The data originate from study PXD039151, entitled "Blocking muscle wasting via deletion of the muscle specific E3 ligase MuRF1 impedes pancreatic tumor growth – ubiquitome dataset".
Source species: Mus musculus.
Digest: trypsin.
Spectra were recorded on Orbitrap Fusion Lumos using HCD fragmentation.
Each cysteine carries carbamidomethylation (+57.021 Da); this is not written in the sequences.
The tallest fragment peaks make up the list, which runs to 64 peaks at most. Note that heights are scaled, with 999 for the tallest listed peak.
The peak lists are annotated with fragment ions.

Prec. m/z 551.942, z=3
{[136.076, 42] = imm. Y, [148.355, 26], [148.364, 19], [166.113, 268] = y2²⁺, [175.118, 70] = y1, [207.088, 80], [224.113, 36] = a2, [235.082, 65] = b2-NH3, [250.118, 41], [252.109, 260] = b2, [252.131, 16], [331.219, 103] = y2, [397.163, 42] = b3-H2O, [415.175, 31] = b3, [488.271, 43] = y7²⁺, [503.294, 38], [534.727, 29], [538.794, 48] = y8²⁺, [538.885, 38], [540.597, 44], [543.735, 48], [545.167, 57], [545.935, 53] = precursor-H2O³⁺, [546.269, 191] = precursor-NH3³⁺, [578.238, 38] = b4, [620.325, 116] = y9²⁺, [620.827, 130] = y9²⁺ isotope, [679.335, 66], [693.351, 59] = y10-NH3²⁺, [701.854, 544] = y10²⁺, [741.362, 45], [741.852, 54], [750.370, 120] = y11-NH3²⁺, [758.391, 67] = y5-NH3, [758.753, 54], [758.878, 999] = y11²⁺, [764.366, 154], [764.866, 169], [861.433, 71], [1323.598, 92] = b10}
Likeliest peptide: HNYYTSISK(+114.04)DRR
Assignment confidence: near certain
Modifications: a diglycine remnant of ubiquitin on K9 | Calculated monoisotopic mass: 1652.8019 Da | Share of listed intensity explained: 77% | Backbone bonds with an ion: 7 of 11 | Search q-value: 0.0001 | From protein: Phosphoglycerate mutase 2 (Pgam2, O70250) | Position in protein: 130-141 | Taxon: Mus musculus | Measured neutral mass: 1652.804 Da